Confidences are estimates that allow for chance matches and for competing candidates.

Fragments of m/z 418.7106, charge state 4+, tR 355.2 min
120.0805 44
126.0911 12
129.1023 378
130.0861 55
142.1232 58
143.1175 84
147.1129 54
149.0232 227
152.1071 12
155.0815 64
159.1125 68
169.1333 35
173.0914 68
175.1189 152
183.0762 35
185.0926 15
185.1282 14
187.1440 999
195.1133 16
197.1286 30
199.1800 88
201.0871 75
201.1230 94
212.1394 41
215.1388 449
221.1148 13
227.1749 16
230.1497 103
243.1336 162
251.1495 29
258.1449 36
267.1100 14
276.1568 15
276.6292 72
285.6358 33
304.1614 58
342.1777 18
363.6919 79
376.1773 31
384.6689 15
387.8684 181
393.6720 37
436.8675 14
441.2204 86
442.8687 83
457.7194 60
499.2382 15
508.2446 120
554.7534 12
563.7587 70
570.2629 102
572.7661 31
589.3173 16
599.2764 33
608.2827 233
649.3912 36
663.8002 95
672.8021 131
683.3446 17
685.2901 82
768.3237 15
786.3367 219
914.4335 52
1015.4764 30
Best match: TLLEAETKTDEHER (very high, 99%)
PTMs: none
Formula: C69H114N20O28
Backbone bonds with an ion: 12 of 13
Protein: Tropomyosin (TRIADDRAFT_60383, B3S827)
Measured neutral mass: 1670.813 Da
Order taken from the database: T1-L2
Labelled peaks:
120.0805 44 n/a
126.0911 12 n/a
129.1023 378 n/a
130.0861 55 n/a
142.1232 58 n/a
143.1175 84 n/a
147.1129 54 n/a
149.0232 227 n/a
152.1071 12 n/a
155.0815 64 n/a
159.1125 68 n/a
169.1333 35 n/a
173.0914 68 int(EA-CO)
175.1189 152 y1
183.0762 35 int(EA-H2O)
185.0926 15 n/a
185.1282 14 n/a
187.1440 999 a2
195.1133 16 n/a
197.1286 30 b2-H2O
199.1800 88 int(LL-CO)
201.0871 75 int(EA)
201.1230 94 n/a
212.1394 41 int(TK-H2O)
215.1388 449 b2
221.1148 13 y3^2
227.1749 16 int(LL)
230.1497 103 int(TK)
243.1336 162 int(LE)
251.1495 29 n/a
258.1449 36 n/a
267.1100 14 int(EH)
276.1568 15 n/a
276.6292 72 y4-H2O^2
285.6358 33 y4^2
304.1614 58 y2
342.1777 18 n/a
363.6919 79 n/a
376.1773 31 n/a
384.6689 15 y6-H2O^2
387.8684 181 n/a
393.6720 37 y6^2
436.8675 14 n/a
441.2204 86 y3
442.8687 83 n/a
457.7194 60 y7^2
499.2382 15 y8-H2O^2
508.2446 120 y8^2
554.7534 12 n/a
563.7587 70 y9-H2O^2
570.2629 102 y4
572.7661 31 y9^2
589.3173 16 n/a
599.2764 33 y10-H2O^2
608.2827 233 y10^2
649.3912 36 n/a
663.8002 95 y11-H2O^2
672.8021 131 y11^2
683.3446 17 n/a
685.2901 82 y5
768.3237 15 y6-H2O
786.3367 219 y6
914.4335 52 y7
1015.4764 30 y8

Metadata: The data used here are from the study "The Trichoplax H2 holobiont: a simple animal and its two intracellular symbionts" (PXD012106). The sample is from Trichoplax sp. H2. Experimental condition: material: whole animals. Protease: trypsin. MS2 spectra: HCD, acquired on Q Exactive.